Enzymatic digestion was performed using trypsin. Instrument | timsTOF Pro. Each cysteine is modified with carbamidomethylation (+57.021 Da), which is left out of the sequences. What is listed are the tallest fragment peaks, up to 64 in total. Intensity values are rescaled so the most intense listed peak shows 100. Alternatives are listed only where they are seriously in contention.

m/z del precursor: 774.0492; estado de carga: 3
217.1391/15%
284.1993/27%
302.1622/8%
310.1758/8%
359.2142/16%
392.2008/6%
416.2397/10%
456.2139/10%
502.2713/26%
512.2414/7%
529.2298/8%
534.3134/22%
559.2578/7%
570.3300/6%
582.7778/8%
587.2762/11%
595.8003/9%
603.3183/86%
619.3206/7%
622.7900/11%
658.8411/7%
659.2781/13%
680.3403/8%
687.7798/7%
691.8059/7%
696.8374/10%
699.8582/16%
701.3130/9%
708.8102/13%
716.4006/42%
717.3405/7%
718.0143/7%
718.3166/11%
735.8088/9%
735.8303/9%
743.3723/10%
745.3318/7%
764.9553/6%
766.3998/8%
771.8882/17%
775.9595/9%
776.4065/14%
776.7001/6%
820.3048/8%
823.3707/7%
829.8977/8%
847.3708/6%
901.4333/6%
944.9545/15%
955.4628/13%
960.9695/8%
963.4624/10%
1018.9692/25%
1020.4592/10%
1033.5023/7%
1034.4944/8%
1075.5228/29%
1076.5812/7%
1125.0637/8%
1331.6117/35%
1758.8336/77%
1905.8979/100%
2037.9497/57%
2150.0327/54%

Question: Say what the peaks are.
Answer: 502.2713: y4 | 603.3183: y5 | 302.1622: y5 2+ | 716.4006: y6 | 1076.5812: y10 | 699.8582: y13 2+ | 743.3723: y14 2+ | 771.8882: y15 2+ | 1758.8336: y17 | 1905.8979: y18 | 1018.9692: y19 2+ | 2150.0327: y20 | 1075.5228: y20 2+ | 1125.0637: y21 2+ | 284.1993: b3 | 587.2762: b11 2+ | 622.7900: b12 2+ | 1331.6117: b13 | 944.9545: y18-NH3 2+ | 701.3130: b14-NH3 2+ | 901.4333: b18-NH3 2+ | 392.2008: int IMF

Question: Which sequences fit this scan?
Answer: AVIMFTDGSHNASSSVLTQAQR (0.99)

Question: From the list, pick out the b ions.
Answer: b3, b11, b12 and b13.

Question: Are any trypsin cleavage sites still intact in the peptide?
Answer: Zero missed sites.

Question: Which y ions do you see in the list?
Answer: y4, y5, y6, y10, y13, y14, y15, y17, y18, y19, y20 and y21.